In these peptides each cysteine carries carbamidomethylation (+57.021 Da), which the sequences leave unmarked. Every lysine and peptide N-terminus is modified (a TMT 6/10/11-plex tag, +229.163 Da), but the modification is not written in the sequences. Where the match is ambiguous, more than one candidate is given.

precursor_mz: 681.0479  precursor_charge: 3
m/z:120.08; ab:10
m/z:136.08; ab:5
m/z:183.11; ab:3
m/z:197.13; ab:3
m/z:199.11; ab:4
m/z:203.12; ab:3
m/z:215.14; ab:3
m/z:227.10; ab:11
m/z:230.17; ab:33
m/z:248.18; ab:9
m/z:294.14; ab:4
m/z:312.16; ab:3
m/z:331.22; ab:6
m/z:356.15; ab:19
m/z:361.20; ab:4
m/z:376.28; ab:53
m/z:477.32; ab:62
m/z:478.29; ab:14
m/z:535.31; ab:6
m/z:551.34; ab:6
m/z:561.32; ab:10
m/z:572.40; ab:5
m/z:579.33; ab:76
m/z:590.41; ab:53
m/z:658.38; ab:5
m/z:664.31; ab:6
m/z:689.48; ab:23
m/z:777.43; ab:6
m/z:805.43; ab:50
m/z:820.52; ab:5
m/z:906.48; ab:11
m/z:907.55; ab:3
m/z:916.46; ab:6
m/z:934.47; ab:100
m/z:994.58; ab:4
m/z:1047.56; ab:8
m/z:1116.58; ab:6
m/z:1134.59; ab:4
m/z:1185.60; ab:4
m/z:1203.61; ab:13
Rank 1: TFTPEEISSMVLTK
Probability: 99%
Theoretical neutral mass: 2040.1219 Da
Share of listed intensity explained: 93%
Backbone bonds with an ion: 12 of 13
Neutral mass: 2040.122 Da
Order taken from the database: P4-E5
Fragment assignments: 120.08 immonium F; 197.13 int. LT-18; 199.11 int. TP; 215.14 int. LT; 227.10 int. PE; 230.17 intact tag; 331.22 b1; 356.15 int. PEE; 376.28 y1; 477.32 y2; 478.29 b2; 551.34 a3; 561.32 b3-18; 572.40 y3-18; 579.33 b3; 590.41 y3; 658.38 b4-18; 689.48 y4; 777.43 a5; 805.43 b5; 820.52 y5; 906.48 a6; 907.55 y6; 916.46 b6-18; 934.47 b6; 994.58 y7; 1047.56 b7; 1116.58 b8-18; 1134.59 b8; 1203.61 b9-18

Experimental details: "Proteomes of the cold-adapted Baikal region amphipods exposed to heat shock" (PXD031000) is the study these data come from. Sample details: organism: Eulimnogammarus cyaneus; material: whole body; mixed conditions: heat shock (24.6 °C, 24 h), control 6 °C before and after exposition, pooled reference. Digestion was done with trypsin. The experiment used Q Exactive as its mass spectrometer. The peak lists were processed by MaxQuant, which moves fragments of known charge to their 1+ m/z.